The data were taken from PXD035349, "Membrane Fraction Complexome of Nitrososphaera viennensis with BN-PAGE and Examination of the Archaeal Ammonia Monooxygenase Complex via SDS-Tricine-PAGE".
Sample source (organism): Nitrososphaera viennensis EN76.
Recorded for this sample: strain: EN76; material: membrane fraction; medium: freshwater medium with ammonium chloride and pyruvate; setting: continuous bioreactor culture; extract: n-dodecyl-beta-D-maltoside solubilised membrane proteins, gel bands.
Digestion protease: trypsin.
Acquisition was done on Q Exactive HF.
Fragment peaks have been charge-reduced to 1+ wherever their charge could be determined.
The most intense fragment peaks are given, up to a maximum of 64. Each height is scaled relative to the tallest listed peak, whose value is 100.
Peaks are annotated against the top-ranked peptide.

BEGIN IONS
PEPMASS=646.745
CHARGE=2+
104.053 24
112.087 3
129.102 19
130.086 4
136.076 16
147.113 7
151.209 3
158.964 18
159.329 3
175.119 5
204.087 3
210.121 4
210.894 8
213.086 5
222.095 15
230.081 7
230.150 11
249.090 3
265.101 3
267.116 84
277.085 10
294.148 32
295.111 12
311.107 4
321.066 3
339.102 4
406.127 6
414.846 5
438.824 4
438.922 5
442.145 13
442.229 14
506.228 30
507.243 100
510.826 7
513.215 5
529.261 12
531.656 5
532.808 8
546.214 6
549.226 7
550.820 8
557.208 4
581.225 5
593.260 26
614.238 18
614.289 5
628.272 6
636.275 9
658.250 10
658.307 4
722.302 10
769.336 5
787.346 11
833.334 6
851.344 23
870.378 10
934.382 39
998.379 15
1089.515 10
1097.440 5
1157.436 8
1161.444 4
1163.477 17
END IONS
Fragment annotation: 147.113: y1 +K, 294.148: y2 +M(ox), 506.228: y4 +PD, 593.260: y5 +S, 722.302: y6 +E, 851.344: y7 +E, 998.379: y8 +M(ox), 1161.444: y9 +Y, 581.225: y9^2, 295.111: b2 +MY, 442.145: b3 +M(ox), 129.102: y1-H2O, 130.086: y1-NH3, 230.150: y2-CH4SO, 442.229: y4-CH4SO, 529.261: y5-CH4SO, 658.307: y6-CH4SO, 787.346: y7-CH4SO, 833.334: y7-H2O, 934.382: y8-CH4SO, 1097.440: y9-CH4SO, 549.226: y9-CH4SO^2, 267.116: a2, 406.127: internal M(ox)EE, 104.053: imm. M, 136.076: imm. Y
Peptide: MYM(ox)EESPDM(ox)K (0.99)
Mods: oxidation on M3 and oxidation on M9 | Molecular formula: C52H81N11O21S3 | Matched intensity: 55% | Bonds covered: 8 of 9 | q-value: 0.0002 | Protein match: NADH-quinone oxidoreductase subunit N (nuoN, A0A060HFK6) | Residues: 442-451 | Species: Nitrososphaera viennensis | Precursor neutral mass: 1291.475 Da